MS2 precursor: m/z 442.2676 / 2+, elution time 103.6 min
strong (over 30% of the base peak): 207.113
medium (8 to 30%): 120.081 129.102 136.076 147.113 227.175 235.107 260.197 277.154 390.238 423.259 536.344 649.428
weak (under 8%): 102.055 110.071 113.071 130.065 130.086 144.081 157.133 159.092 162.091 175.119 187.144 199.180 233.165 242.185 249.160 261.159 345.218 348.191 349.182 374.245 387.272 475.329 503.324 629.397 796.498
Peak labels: y1+ 147.113, y2+ 260.197, y3+ 423.259, y4+ 536.344, y5+ 649.428, y6+ 796.498, b2+ 235.107, b3+ 348.191, y1-H2O+ 129.102, y1-NH3+ 130.086, y2-H2O+ 242.185, y6-NH3++ 390.238, a2+ 207.113, int. II-CO 199.180, int. II 227.175, int. FI-CO 233.165, int. IY-CO 249.160, int. FI 261.159, int. IY 277.154, int. FII 374.245, int. IIYL 503.324, imm. F 120.081, imm. Y 136.076
Candidates: {"SFIIYLK": "95%"}
Mods: none; Chemical formula: C45H70N8O10; Mass error: -1.0 ppm; Bonds covered: 6 of 6; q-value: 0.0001; Neutral mass: 882.521 Da; Order not fixed by the main ion series: none

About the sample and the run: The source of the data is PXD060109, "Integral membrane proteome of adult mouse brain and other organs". The sample was obtained from Mus musculus. Sample details: genotype: wild type; material: spleen; extract: integral membrane fraction (carbonate-extracted); time: adult. The peptides result from digestion with trypsin.